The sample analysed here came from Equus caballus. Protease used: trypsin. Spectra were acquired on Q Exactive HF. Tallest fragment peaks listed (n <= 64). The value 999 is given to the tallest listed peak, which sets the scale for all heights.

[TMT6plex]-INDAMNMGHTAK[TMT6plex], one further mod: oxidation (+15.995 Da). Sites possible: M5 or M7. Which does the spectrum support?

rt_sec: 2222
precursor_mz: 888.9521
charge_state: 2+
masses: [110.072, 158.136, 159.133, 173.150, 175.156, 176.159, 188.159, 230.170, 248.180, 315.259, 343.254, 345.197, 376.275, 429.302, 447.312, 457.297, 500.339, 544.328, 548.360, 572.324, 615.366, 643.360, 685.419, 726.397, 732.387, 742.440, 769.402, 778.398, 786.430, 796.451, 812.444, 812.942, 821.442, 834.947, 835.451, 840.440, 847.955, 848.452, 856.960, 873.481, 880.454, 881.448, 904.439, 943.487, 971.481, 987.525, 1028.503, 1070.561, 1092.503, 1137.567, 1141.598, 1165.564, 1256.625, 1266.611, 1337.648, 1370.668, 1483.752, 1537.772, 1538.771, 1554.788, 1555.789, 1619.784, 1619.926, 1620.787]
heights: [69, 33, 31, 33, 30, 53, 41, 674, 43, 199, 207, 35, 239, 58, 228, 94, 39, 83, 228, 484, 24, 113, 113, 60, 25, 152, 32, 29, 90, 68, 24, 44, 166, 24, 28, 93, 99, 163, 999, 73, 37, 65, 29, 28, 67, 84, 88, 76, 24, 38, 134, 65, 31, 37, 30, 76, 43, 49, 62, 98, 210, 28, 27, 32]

ion(s): y6 at 873.481, b6 at 904.439 and y7 at 987.525 | fits: M5 | does not fit: M7. Localized to M5: [TMT6plex]-INDAM[Oxidation]NMGHTAK[TMT6plex].

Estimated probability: 99%
Fragment assignments:
376.275 y1
447.312 y2
548.360 y3
685.419 y4
742.440 y5
873.481 y6
987.525 y7
343.254 b1
457.297 b2
572.324 b3
643.360 b4
904.439 b6
1092.503 b8
1070.561 y8-CH4SO
1141.598 y9-CH4SO
1256.625 y10-CH4SO
1370.668 y11-CH4SO
726.397 b5-CH4SO
840.440 b6-CH4SO
971.481 b7-CH4SO
1028.503 b8-CH4SO
1165.564 b9-CH4SO
1266.611 b10-CH4SO
1337.648 b11-CH4SO
315.259 a1
429.302 a2
544.328 a3
615.366 a4
856.960 prec-CH4SO²⁺
880.454 prec-NH3²⁺
110.072 immonium H
230.170 intact tag